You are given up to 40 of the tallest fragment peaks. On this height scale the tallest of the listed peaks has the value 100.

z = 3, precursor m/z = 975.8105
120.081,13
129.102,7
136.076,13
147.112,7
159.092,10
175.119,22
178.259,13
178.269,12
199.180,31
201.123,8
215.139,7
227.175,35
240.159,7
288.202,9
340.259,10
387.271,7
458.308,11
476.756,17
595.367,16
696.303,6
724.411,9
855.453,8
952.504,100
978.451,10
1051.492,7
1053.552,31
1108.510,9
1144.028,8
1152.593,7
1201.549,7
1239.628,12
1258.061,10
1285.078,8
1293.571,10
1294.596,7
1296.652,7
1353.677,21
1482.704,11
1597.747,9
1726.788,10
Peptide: LLIANNANFDIEDEGGWTPMEHAVLR (0.99)
PTMs: none; Chemical formula: C129H197N35O41S; Error: -1.0 ppm; Share of listed intensity explained: 78%; Backbone bonds with an ion: 21 of 25; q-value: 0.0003; Source protein: Glycerophosphocholine phosphodiesterase GDE1 (GDE1, Q02979); Protein's organism: Saccharomyces cerevisiae; Precursor neutral mass: 2924.410 Da; Order not shown by the fragments: F9-I11
Fragment assignments:
120.081,13 (imm. F)
129.102,7 (?)
136.076,13 (?)
147.112,7 (?)
159.092,10 (imm. W)
175.119,22 (y1)
178.259,13 (?)
178.269,12 (?)
199.180,31 (a2)
201.123,8 (?)
215.139,7 (?)
227.175,35 (b2)
240.159,7 (?)
288.202,9 (y2)
340.259,10 (b3)
387.271,7 (y3)
458.308,11 (y4)
476.756,17 (y8^2+)
595.367,16 (y5)
696.303,6 (?)
724.411,9 (y6)
855.453,8 (y7)
952.504,100 (y8)
978.451,10 (?)
1051.492,7 (y18^2+)
1053.552,31 (y9)
1108.510,9 (y19^2+)
1144.028,8 (y20^2+)
1152.593,7 (?)
1201.549,7 (?)
1239.628,12 (y10)
1258.061,10 (y22^2+)
1285.078,8 (y23-NH3^2+)
1293.571,10 (?)
1294.596,7 (?)
1296.652,7 (y11)
1353.677,21 (y12)
1482.704,11 (y13)
1597.747,9 (y14)
1726.788,10 (y15)

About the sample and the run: Species: Saccharomyces cerevisiae. Sample details: material: recombinant full-length Sgo1 with condensin holo-complex; treatment: BS3 crosslinking; extract: gel band, GluC then trypsin digest. Proteins were digested with trypsin. Source instrument: Orbitrap Fusion Lumos.